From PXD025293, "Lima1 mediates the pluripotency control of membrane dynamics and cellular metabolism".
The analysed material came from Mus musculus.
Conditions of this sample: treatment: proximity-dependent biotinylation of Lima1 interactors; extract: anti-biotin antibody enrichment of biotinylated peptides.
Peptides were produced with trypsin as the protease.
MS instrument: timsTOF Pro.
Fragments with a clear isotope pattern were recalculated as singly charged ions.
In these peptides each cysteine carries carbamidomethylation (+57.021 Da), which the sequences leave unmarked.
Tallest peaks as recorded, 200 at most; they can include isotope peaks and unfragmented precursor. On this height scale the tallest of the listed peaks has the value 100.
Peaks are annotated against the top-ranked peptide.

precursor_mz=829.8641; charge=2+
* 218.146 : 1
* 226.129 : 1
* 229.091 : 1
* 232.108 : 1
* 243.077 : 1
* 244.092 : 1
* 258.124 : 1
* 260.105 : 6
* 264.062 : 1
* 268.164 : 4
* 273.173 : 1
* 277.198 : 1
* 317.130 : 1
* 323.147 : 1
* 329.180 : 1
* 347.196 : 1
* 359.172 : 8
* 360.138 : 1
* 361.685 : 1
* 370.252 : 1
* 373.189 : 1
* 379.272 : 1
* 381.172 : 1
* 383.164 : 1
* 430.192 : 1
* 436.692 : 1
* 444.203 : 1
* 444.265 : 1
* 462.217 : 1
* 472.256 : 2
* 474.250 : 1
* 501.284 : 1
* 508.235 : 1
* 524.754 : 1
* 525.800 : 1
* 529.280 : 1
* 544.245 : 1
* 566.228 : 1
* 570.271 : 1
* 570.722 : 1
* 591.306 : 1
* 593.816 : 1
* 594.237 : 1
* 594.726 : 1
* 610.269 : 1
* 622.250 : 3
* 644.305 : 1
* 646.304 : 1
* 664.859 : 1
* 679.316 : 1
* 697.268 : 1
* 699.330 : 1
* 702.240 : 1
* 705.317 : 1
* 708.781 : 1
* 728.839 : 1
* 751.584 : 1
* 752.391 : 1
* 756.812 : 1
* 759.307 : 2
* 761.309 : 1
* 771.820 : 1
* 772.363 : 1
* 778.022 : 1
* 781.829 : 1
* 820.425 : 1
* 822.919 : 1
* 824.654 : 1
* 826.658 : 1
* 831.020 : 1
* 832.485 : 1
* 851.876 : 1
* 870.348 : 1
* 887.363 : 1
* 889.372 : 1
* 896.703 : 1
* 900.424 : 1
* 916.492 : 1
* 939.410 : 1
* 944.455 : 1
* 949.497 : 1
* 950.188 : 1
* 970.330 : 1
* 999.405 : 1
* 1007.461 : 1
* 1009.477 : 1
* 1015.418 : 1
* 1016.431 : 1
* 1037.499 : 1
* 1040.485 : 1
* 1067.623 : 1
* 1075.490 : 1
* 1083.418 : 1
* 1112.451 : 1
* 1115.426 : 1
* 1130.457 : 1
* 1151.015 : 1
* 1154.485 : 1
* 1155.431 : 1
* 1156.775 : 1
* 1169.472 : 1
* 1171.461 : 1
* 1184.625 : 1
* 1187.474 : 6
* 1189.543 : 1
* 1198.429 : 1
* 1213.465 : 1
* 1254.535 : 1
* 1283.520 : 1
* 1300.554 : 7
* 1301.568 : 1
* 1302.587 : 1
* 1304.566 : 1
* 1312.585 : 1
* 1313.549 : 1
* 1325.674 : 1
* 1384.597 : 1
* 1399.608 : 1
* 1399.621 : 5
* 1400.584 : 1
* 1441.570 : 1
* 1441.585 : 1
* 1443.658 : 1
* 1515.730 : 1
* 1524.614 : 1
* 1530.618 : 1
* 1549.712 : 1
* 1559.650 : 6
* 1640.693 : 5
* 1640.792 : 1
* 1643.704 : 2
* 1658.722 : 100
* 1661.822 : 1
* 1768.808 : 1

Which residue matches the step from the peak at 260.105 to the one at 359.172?
Gap 99.067: valine (V), residue mass 99.068.

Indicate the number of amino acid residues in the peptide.
The peptide has 14 residues.

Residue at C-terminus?
The residue is lysine (K).

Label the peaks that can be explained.
y2 +AK at 218.146 | y4 +DE at 462.217 | y5 +C at 622.250 | y6 +H at 759.307 | y7 +Q at 887.363 | y8 +Q at 1015.418 | y9 +D at 1130.457 | y10 +G at 1187.474 | y10^2 at 594.237 | y11 +L at 1300.554 | y12 +V at 1399.621 | y13 +C at 1559.650 | b2 +VC at 260.105 | b3 +V at 359.172 | b4 +L at 472.256 | b5 +G at 529.280 | b6 +D at 644.305 | b7 +Q at 772.363 | b8 +Q at 900.424 | b12 at 1441.585 | b13^2 +A at 756.812 | y3-18 at 329.180 | y4-18 at 444.203 | y11-17 at 1283.520 | y13-17^2 at 771.820 | a2 at 232.108 | a4 at 444.265 | a5 at 501.284 | precursor at 1658.722 | int. CVL at 373.189 | y11+i at 1301.568

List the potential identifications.
1. VCVLGDQQHCDEAK (99%)

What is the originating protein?
Ribosomal protein (Rpl10a, Q5XJF6), residues 65 to 78.

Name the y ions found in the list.
y2, y4, y5, y6, y7, y8, y9, y10, y11, y12 and y13.